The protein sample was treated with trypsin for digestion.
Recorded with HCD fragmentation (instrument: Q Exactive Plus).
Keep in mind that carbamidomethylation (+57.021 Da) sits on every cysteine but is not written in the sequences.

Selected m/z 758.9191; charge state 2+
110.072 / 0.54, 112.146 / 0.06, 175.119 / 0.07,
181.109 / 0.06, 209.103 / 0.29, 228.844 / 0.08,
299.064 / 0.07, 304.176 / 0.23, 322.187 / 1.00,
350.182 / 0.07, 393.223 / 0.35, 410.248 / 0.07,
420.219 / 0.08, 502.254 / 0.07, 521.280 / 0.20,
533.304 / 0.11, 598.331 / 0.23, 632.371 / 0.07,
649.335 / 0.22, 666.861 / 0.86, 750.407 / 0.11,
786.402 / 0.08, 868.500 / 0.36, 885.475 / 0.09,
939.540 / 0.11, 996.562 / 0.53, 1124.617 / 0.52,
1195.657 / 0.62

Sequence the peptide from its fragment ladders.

The precursor at m/z 758.9191 with charge 2+ has a neutral mass of 1515.824 Da.

y series, read from the C-terminus, beginning at water plus a proton (19.018):
y1 175.119: +156.101 = R
y(n) 420.219: +245.100 = maybe M + N; order not shown
y(n) 533.304: +113.085 = L/I
y(n) 632.371: +99.067 = V
y(n) 868.500: +236.129 = maybe H + V; order not shown
y(n) 939.540: +71.040 = A
y(n) 996.562: +57.022 = G
y(n) 1124.617: +128.055 = Q
y(n) 1195.657: +71.040 = A
The whole peptide (MH+) lies 321.17 above the last y ion, matching a gap, not read here

The b series goes from the N-terminus, and its starting value is a proton (1.007):
b(n) 322.187: +321.180 = a gap, not read here
b(n) 393.223: +71.036 = A
b(n) 521.280: +128.057 = Q
b(n) 649.335: +128.055 = maybe Q, or A + G; order not shown
b(n) 786.402: +137.067 = H
b(n) 885.475: +99.073 = V

From these steps alone: [gap 321.180]AQGAHVVL[gap 245.100]R. Mass does not tell L from I, so L stands for either.

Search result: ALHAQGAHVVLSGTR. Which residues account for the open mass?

The gap of 321.180 is ALH, calculated 321.180.
The gap of 245.100 is SGT, calculated 245.101.
Its calculated mass is 1515.827 Da, and the precursor gives 1515.824.

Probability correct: 0.99
Interpreted peaks: {"175.119": "y1", "420.219": "y4", "533.304": "y5", "632.371": "y6", "868.500": "y8", "939.540": "y9", "996.562": "y10", "1124.617": "y11", "1195.657": "y12", "598.331": "y12++", "666.861": "y13++", "322.187": "b3", "393.223": "b4", "521.280": "b5", "649.335": "b7", "786.402": "b8", "885.475": "b9", "304.176": "b3-H2O", "750.407": "p-NH3++", "181.109": "internal HA-CO", "209.103": "internal HA", "110.072": "immonium H"}